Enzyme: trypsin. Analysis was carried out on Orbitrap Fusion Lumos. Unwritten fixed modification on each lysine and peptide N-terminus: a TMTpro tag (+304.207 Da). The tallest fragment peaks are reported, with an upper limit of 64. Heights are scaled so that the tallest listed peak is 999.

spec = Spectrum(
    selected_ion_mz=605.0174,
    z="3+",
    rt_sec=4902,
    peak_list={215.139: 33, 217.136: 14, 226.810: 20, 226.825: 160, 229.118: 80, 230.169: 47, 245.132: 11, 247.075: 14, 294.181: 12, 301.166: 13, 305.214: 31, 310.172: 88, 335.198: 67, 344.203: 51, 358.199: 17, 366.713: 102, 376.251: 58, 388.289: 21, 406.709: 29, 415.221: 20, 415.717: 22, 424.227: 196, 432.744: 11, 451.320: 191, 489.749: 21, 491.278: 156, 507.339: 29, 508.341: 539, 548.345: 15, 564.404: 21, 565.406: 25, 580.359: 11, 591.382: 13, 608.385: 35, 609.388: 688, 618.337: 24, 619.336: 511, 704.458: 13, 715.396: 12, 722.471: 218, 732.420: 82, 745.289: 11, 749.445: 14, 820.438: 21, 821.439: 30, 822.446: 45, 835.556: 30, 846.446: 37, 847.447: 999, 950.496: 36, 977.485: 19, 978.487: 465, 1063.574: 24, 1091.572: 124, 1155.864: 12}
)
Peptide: ADQIDMLITGK
How sure: 99%
Close rivals: none found
Modified residues: only the fixed ones | Formula: C67[13C]14H139N15[15N]4O24S | Share of listed intensity explained: 78%
Fragment assignments: int IT at 215.139 | int ML-CO at 217.136 | int ID at 229.118 | int ML at 245.132 | int DM at 247.075 | cleaved tag at 305.214 | b1 at 376.251 | y1 at 451.320 | b2 at 491.278 | y2 at 508.341 | y3-H2O at 591.382 | y3 at 609.388 | b3 at 619.336 | y4-H2O at 704.458 | b4-NH3 at 715.396 | y4 at 722.471 | b4 at 732.420 | y5 at 835.556 | b5 at 847.447 | a6 at 950.496 | b6 at 978.487 | a7 at 1063.574 | b7 at 1091.572